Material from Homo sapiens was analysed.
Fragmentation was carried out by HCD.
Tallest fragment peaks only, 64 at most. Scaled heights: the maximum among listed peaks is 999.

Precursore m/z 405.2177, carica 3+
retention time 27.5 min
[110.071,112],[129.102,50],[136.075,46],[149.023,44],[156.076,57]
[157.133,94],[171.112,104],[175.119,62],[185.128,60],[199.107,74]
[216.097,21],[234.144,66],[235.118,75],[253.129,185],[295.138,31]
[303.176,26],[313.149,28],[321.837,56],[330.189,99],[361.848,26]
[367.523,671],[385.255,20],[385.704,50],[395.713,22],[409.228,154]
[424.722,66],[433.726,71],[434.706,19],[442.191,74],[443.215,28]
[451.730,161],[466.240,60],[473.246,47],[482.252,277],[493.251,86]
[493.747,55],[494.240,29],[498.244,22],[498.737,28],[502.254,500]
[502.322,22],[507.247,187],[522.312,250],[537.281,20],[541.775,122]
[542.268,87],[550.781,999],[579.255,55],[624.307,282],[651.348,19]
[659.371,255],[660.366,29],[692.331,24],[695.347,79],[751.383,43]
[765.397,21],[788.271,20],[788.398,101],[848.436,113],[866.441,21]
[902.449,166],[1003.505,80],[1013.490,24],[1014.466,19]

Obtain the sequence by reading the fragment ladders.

In neutral form, the 3+ precursor at m/z 405.2177 has a mass of 1212.631 Da.

Here is the y series, read from the C-terminus and starting from water plus a proton (19.018):
y1 156.076: +137.058 = H
y2 253.129: +97.053 = P
y3 409.228: +156.099 = R
y4 522.312: +113.084 = L/I
y5 659.371: +137.059 = H
y7 902.449: +243.078 = a gap consistent with D + Q, or E + N
y8 1003.505: +101.056 = T
Final y -> MH+: 210.13 = a gap consistent with L/I + P

These singly charged ions give only part of the sequence: {210.13}T{243.078}HLRPH. L = Leu or Ile.

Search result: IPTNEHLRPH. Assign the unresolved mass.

210.13: IP, 210.137 by calculation
243.078: NE, 243.086 by calculation
The whole peptide comes to 1212.636 Da, against 1212.631 measured.

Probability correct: 0.99
Labelled peaks:
immonium H 110.071
y1 156.076
int. PT-CO 171.112
int. PT 199.107
int. TN 216.097
y2-H2O 235.118
y2 253.129
int. PTN-H2O 295.138
int. PTN 313.149
y5 2+ 330.189
y9 3+ 367.523
y6-H2O 2+ 385.704
y3 409.228
int. PTNE 442.191
y7-NH3 2+ 443.215
y7 2+ 451.730
y8-H2O 2+ 493.251
y8-NH3 2+ 493.747
y8 2+ 502.254
y4 522.312
y9-H2O 2+ 541.775
y9-NH3 2+ 542.268
y9 2+ 550.781
y5 659.371
b6 692.331
b7-NH3 788.398
y7 902.449
y8 1003.505